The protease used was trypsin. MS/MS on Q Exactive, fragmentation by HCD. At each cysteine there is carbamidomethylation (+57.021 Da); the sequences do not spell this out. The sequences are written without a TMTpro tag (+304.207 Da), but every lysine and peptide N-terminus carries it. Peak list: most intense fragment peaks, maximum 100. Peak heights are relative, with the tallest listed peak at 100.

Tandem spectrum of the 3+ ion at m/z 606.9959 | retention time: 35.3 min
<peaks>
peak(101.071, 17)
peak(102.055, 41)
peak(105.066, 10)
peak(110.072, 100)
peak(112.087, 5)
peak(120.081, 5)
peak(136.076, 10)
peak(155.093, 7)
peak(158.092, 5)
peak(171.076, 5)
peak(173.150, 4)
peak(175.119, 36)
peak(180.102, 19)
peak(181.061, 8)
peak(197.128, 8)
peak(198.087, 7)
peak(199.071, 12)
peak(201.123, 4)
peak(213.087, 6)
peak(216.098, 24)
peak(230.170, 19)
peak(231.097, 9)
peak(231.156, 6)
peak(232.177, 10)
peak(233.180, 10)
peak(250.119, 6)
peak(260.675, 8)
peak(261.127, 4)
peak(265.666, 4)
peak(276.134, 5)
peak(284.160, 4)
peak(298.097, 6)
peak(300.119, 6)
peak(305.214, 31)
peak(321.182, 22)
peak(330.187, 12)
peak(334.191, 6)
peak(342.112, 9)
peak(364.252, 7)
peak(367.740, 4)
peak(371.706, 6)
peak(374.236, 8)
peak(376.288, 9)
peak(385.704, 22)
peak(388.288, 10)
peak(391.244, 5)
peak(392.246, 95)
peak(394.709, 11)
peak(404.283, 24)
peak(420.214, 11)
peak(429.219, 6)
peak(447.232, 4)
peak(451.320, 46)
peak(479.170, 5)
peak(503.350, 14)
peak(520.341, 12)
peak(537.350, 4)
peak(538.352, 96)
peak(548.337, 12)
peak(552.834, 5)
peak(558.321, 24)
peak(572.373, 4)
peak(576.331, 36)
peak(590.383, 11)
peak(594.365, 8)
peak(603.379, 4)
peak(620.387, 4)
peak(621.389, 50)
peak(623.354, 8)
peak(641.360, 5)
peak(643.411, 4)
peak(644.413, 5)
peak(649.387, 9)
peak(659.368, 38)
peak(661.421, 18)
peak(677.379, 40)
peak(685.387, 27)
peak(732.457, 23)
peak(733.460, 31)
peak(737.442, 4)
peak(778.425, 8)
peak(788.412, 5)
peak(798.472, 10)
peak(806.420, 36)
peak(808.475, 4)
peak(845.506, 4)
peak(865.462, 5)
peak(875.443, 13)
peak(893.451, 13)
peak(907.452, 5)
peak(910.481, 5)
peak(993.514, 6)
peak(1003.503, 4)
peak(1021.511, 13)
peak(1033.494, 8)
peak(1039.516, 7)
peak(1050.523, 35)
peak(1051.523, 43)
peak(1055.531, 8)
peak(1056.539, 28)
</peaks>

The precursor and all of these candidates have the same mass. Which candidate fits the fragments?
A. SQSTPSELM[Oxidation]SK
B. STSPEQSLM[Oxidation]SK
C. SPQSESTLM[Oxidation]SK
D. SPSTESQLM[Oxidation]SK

(D)
Matched b and y ions: 6 for A, 8 for B, 6 for C and 10 for D.

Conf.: confident
Annotated peaks:
m/z 101.071: Imm-Q
m/z 102.055: Imm-E
m/z 260.675: y2-H2O++
m/z 305.214: whole tag
m/z 334.191: y3-H2O++
m/z 364.252: a1
m/z 392.246: b1
m/z 451.320: y1
m/z 520.341: y2-H2O
m/z 538.352: y2
m/z 548.337: a3
m/z 558.321: b3-H2O
m/z 576.331: b3
m/z 621.389: y3-CH4SO
m/z 649.387: a4
m/z 659.368: b4-H2O
m/z 677.379: b4
m/z 685.387: y3
m/z 778.425: a5
m/z 788.412: b5-H2O
m/z 798.472: y4
m/z 806.420: b5
m/z 865.462: a6
m/z 875.443: b6-H2O
m/z 893.451: b6
m/z 993.514: a7
m/z 1003.503: b7-H2O
m/z 1021.511: b7